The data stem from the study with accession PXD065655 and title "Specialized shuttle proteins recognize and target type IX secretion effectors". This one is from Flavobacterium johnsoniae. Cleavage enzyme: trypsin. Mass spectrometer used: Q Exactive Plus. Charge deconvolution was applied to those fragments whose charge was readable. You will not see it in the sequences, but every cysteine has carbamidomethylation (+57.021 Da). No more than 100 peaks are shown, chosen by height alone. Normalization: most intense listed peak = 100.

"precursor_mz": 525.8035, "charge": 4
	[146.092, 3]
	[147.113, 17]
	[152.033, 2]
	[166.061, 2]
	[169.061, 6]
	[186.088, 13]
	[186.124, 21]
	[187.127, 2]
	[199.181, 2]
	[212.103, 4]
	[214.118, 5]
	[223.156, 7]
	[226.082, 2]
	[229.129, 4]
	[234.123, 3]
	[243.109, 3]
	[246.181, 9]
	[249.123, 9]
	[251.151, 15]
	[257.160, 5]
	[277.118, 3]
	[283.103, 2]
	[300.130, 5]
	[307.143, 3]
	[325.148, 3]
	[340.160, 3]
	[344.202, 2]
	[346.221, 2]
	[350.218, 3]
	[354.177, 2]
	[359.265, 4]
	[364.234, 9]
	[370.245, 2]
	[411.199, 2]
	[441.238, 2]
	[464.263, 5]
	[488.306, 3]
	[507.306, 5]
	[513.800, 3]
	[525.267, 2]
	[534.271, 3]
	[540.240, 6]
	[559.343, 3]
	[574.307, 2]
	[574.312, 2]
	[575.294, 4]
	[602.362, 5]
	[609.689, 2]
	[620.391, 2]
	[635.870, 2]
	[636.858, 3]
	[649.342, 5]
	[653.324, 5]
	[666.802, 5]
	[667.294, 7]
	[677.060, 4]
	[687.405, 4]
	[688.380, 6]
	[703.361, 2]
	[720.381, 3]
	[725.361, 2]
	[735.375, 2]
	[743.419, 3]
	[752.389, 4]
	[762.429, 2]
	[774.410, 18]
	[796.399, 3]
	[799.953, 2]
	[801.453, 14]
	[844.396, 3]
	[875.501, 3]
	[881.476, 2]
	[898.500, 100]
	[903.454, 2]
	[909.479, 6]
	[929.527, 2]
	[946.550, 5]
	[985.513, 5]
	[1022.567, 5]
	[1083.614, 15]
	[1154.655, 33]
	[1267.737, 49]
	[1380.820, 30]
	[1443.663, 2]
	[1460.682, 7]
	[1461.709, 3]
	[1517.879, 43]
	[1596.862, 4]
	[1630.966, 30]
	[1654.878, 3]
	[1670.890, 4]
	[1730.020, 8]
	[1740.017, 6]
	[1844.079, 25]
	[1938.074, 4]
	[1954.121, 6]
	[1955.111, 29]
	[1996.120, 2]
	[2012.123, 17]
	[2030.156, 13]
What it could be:
- AGQNVLHILAGKPNQAEIVK - high, 99%
Modified residues: none; Monoisotopic mass: 2099.1851 Da; Bonds covered: 18 of 19; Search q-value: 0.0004; From protein: Ankyrin (Fjoh_4067, A5FCJ6); Residues: 259-278; Observed mass: 2099.185 Da
Identified fragments: 147.113: y1 +K, 246.181: y2 +V, 359.265: y3 +I, 488.306: y4 +E, 559.343: y5 +A, 687.405: y6 +Q, 344.202: y6²⁺, 801.453: y7 +N, 898.500: y8 +P, 513.800: y9²⁺ +K, 1083.614: y10 +G, 1154.655: y11 +A, 1267.737: y12 +L, 1380.820: y13 +I, 1517.879: y14 +H, 1630.966: y15 +L, 1730.020: y16 +V, 1844.079: y17 +N, 677.060: y19³⁺ +GQ, 720.381: b7, 946.550: b9 +IL, 881.476: y8-NH3, 441.238: y8-NH3²⁺, 1955.111: y18-NH3, 2012.123: y19-NH3, 703.361: b7-NH3, 929.527: b9-NH3, 762.429: b15-H2O²⁺, 229.129: a3, 186.088: GQ internal, 186.124: GK internal, 212.103: PN internal, 214.118: NV internal, 223.156: LH-CO internal, 243.109: QN internal, 251.151: LH internal, 257.160: AGK internal, 300.130: GQN internal, 340.160: PNQ internal, 350.218: VLH internal, 364.234: LHI internal, 370.245: LAGK internal, 411.199: PNQA internal, 464.263: NVLH internal, 540.240: PNQAE internal, 653.324: PNQAEI internal, 187.127: GK internal+i